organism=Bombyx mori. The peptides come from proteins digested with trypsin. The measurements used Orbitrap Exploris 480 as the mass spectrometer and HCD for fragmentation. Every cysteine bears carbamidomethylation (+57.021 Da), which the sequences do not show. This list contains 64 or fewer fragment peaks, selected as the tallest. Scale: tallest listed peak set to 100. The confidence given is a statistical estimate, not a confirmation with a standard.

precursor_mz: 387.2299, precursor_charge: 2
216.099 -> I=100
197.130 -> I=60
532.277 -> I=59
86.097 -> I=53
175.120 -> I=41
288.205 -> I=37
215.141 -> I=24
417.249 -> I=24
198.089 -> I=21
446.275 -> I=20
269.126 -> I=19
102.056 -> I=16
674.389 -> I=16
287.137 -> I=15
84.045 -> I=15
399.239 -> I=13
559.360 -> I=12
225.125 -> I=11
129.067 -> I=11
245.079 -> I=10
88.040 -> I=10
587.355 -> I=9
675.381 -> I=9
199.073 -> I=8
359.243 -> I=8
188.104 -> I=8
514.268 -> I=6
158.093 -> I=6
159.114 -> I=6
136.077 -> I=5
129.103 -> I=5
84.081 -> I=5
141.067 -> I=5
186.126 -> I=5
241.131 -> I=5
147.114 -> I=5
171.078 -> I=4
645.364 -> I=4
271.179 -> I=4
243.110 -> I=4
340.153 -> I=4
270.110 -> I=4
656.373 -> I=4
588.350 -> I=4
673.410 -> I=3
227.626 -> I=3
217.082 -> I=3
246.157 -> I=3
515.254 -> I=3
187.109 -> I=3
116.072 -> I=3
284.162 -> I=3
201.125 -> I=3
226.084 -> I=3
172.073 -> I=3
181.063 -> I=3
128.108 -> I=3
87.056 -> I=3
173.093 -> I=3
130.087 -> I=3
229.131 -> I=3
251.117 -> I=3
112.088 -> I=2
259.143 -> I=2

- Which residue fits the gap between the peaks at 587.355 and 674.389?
  Difference 87.034, in line with serine (S) (residue mass 87.032).

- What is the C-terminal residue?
  Arginine, i.e. R.

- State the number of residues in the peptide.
  Its length is 7 residues.

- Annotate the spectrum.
  84.045 immonium E-18, 86.097 immonium L/I, 102.056 immonium E, 112.088 immonium R-17, 158.093 y1-17, 159.114 a2, 175.120 y1, 187.109 b2, 287.137 y2-17, 399.239 y3-18, 417.249 y3, 587.355 y5, 656.373 y6-18, 674.389 y6

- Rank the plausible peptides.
    VSGLIER (confidence 0.85)
  VSGLEIR (confidence 0.05)
Two adjacent residues could be the other way round.

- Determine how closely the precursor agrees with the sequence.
  The m/z should be 387.2294 in theory, so the error is +1.2 ppm.

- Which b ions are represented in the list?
  b2.